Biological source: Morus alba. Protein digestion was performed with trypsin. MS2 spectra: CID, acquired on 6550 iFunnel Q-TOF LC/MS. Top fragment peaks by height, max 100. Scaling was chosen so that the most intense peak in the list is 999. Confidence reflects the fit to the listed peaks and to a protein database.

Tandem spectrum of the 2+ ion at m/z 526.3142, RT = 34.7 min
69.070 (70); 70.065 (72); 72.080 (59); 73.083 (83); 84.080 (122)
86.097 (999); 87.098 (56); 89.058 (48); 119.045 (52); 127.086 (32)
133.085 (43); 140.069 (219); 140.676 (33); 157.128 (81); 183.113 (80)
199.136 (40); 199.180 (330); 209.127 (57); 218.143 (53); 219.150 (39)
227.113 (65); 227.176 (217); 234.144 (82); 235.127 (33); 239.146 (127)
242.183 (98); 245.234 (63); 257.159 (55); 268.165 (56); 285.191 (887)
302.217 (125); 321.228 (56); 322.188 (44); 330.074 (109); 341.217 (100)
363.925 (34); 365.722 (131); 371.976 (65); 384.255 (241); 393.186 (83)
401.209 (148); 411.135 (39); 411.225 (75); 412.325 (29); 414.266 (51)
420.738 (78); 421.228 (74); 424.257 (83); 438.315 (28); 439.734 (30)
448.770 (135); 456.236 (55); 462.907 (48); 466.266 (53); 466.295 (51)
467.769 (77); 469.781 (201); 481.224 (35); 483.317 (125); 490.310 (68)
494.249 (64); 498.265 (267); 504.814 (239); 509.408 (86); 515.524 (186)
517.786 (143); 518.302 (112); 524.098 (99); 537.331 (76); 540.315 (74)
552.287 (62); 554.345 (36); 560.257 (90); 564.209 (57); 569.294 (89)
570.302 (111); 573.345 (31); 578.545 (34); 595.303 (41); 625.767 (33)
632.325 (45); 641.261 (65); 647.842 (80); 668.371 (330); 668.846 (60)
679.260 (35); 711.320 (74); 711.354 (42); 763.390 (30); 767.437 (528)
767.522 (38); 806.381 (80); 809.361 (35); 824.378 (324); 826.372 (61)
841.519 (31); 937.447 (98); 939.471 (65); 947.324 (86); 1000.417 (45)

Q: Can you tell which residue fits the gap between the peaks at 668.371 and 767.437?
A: For a gap of 99.066, the match is valine (V), with residue mass 99.068.

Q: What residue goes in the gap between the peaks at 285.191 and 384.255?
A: The gap amounts to 99.064; the matching residue is valine (V) at residue mass 99.068.

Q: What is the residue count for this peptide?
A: Peptide length = 9 residues.

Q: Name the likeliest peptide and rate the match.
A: IK(carb)VVAPPER - 85%

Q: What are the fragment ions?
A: 70.065 imm(P), 72.080 imm(V), 86.097 imm(L/I), 87.098 imm(L/I)+i, 268.165 b2-NH3, 285.191 b2, 384.255 b3, 401.209 y3, 466.295 b4-NH3, 469.781 y8(2+), 498.265 y4, 537.331 b5-NH3, 552.287 y5-NH3, 569.294 y5, 668.371 y6, 767.437 y7

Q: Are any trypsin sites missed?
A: Zero.